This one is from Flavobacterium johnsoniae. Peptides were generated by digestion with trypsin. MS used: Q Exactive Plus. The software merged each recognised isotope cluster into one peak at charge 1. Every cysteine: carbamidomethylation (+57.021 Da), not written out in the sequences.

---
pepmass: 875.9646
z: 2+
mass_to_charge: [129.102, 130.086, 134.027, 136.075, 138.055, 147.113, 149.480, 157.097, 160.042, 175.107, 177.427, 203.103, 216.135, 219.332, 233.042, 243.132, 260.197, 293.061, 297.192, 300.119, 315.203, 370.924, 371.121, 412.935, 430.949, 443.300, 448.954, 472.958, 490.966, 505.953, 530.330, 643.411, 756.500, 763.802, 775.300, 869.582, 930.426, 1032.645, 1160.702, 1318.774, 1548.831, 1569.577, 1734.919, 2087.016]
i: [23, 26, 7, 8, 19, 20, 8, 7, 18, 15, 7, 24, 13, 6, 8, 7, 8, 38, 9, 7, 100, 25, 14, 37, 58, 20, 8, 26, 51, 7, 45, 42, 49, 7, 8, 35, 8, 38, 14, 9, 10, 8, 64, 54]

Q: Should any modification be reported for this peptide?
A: No modification to report.

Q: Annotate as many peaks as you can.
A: [(315.203, "y3"), (756.500, "y7"), (530.330, "y5"), (643.411, "y6"), (1032.645, "y9"), (869.582, "y8"), (130.086, "y1-NH3"), (203.103, "b2"), (129.102, "y1-H2O"), (443.300, "y4"), (147.113, "y1"), (175.107, "a2"), (1160.702, "y10"), (216.135, "internal SK"), (1548.831, "y14"), (1318.774, "y12"), (297.192, "y3-H2O"), (136.075, "imm(Y)"), (300.119, "b3-H2O")]

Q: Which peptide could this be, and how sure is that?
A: TTDDGTQYLLISKPAK
Match confidence: very high

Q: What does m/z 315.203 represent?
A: The signal at m/z 315.203 is annotated y3: the last 3 residues (PAK), charge 1+.

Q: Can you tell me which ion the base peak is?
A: m/z 315.203 is y3: the last 3 residues (PAK), charge 1+.

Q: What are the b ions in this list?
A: b2.